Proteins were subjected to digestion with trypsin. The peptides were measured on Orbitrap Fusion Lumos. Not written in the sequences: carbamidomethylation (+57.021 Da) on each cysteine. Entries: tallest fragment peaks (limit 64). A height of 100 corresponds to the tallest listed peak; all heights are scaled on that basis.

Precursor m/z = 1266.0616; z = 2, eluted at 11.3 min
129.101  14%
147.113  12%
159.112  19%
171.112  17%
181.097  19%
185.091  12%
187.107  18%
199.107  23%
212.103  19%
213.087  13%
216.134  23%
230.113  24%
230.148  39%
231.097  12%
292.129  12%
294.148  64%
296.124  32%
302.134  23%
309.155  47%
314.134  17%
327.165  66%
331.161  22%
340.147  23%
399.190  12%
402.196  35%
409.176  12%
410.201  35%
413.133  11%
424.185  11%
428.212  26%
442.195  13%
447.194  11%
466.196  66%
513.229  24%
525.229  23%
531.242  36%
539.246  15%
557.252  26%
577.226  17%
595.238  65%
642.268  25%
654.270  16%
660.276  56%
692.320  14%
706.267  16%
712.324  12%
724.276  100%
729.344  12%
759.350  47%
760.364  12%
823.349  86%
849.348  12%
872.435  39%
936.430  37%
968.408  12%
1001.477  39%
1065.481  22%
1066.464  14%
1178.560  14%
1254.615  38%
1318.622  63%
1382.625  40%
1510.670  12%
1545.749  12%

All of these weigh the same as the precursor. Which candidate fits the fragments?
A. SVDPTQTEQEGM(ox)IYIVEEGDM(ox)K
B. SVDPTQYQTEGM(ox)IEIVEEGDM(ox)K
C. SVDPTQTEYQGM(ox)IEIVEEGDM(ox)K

C fits best. The b and y ions that match come to 12 for A, 14 for B and 16 for C.

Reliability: very high
Fragment assignments:
y1-H2O: 129.101
y1: 147.113
a2: 159.112
b2: 187.107
y2-CH4SO: 230.148
y2: 294.148
int(DPT-H2O): 296.124
b3: 302.134
int(PTQ-H2O): 309.155
int(DPT): 314.134
int(PTQ): 327.165
int(TQT): 331.161
b4: 399.190
y4-CH4SO: 402.196
y3: 409.176
int(PTQT): 428.212
int(DPTQ): 442.195
y4: 466.196
y5-CH4SO: 531.242
int(PTQTE): 557.252
y5-H2O: 577.226
y5: 595.238
y6-H2O: 706.267
b7-NH3: 712.324
y6: 724.276
b7: 729.344
y7-CH4SO: 759.350
y7: 823.349
y8-CH4SO: 872.435
y8: 936.430
y9-CH4SO: 1001.477
y9: 1065.481
y10: 1178.560
y12-CH4SO: 1318.622
y12: 1382.625
y13: 1510.670